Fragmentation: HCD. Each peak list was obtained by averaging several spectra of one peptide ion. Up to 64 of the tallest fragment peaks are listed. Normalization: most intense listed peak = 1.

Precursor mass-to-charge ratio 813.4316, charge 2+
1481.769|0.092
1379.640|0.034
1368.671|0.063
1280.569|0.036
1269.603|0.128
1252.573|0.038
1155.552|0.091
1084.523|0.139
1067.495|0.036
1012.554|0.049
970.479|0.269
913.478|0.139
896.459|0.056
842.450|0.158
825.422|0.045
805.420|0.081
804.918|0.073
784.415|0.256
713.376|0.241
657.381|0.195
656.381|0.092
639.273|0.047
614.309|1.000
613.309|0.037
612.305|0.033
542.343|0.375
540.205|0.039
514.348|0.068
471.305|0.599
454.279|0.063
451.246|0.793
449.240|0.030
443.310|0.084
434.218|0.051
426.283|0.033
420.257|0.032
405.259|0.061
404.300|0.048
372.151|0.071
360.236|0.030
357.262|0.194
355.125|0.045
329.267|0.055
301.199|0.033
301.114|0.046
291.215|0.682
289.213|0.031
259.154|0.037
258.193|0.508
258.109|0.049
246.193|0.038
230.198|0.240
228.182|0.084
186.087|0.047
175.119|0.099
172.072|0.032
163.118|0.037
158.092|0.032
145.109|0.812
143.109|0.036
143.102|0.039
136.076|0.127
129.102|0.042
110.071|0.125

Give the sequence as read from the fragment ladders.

The precursor appears at m/z 813.4316 with charge 2+; its neutral mass is 1624.849 Da.

y series, C-terminal end first, starting from the mass of water plus a proton (19.018):
y1 291.215: +272.197 = K(+144.10)
y 451.246: +160.031 = possibly C + G (order not shown)
y 614.309: +163.063 = Y
y 713.376: +99.067 = V
y 784.415: +71.039 = A
y 970.479: +186.064 = possibly W, or A + D, or E + G (order not shown)
y 1084.523: +114.044 = N
y 1155.552: +71.029 = A
y 1269.603: +114.051 = N
y 1368.671: +99.068 = V
From: last y ion; to: whole peptide (MH+); difference: 257.18 = L/I with the terminal +144.10

b series, read from the N-terminus, starting from a proton (1.007):
b1 258.193: +257.186 = L/I with the terminal +144.10
b2 357.262: +99.069 = V
b3 471.305: +114.043 = N
b4 542.343: +71.038 = A
b5 656.381: +114.038 = N
b 842.450: +186.069 = possibly W, or A + D, or E + G (order not shown)
b 1012.554: +170.104 = possibly A + V, or G + L/I (order not shown)
Last b -> MH+ - H2O (whole peptide): 595.29 = residues not identified by this step

That gives [iTRAQ4plex]-LVNAN[gap 186.069]AVY[gap 160.031]K[iTRAQ4plex]; these steps do not settle the rest. Any L could be I.

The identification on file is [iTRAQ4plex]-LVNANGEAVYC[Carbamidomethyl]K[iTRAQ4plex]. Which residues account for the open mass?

186.069 = GE (calculated 186.064)
160.031 = C[Carbamidomethyl] (calculated 160.031)
Total: 1624.849 Da calculated, 1624.849 Da from the precursor.

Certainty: 0.99
Peak identities: 614.309 = y_3; 145.109 = tag ion; 451.246 = y_2; 291.215 = y_1; 471.305 = b_3; 258.193 = b_1; 542.343 = b_4; 970.479 = y_7; 784.415 = y_5; 713.376 = y_4; 230.198 = a_1; 357.262 = b_2; 842.450 = b_7; 1084.523 = y_8; 1269.603 = y_10; 136.076 = Y immonium; 656.381 = b_5; 1155.552 = y_9; 443.310 = a_3; 805.420 = prec-NH3++ isotope; 804.918 = prec-NH3++; 372.151 = int(ANGE); 514.348 = a_4; 454.279 = b_3-NH3; 1368.671 = y_11; 896.459 = b_8-NH3; 329.267 = a_2; 434.218 = y_2-NH3; 1012.554 = b_9; 258.109 = int(GEA); 186.087 = int(NA); 301.114 = int(NGE); 825.422 = b_7-NH3; 1252.573 = y_10-NH3; 1067.495 = y_8-NH3; 172.072 = int(NG); 158.092 = int(NA-CO)